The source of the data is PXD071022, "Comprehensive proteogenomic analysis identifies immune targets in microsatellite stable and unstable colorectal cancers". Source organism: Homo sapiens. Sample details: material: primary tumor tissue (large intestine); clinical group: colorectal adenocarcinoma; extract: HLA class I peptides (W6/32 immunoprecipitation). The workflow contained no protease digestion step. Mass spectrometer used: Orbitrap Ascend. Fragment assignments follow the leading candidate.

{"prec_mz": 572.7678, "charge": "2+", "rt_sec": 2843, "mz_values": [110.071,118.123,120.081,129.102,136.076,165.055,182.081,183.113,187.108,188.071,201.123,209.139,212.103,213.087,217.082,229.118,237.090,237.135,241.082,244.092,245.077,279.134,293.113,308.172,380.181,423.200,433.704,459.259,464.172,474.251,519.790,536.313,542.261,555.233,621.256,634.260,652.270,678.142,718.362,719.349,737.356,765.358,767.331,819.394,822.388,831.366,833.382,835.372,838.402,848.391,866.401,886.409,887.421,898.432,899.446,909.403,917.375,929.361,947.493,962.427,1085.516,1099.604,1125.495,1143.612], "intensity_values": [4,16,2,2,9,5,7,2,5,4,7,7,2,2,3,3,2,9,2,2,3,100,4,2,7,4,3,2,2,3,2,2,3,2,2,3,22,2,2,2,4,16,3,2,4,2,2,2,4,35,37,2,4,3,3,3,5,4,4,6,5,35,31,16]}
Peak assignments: y1 = 182.081, y2 = 279.134, y3 = 380.181, b2 = 237.135, b3 = 308.172, b4 = 423.200, b6 = 652.270, b7 = 765.358, b8 = 866.401, b8^2 = 433.704, b6-H2O = 634.260, b8-H2O = 848.391, a2 = 209.139, a7 = 737.356, a8 = 838.402, int(DI-CO) = 201.123, int(DI) = 229.118, imm H = 110.071, imm Y = 136.076
Likeliest peptide: HVADNDITPY (confidence 99%)
Molecular formula: C50H73N13O18 | Precursor mass error: +1.2 ppm | Intensity explained: 56% | Bonds covered: 7 of 9 | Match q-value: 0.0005 | Precursor neutral mass: 1143.521 Da | Order not shown by the fragments: H1-V2, N5-D6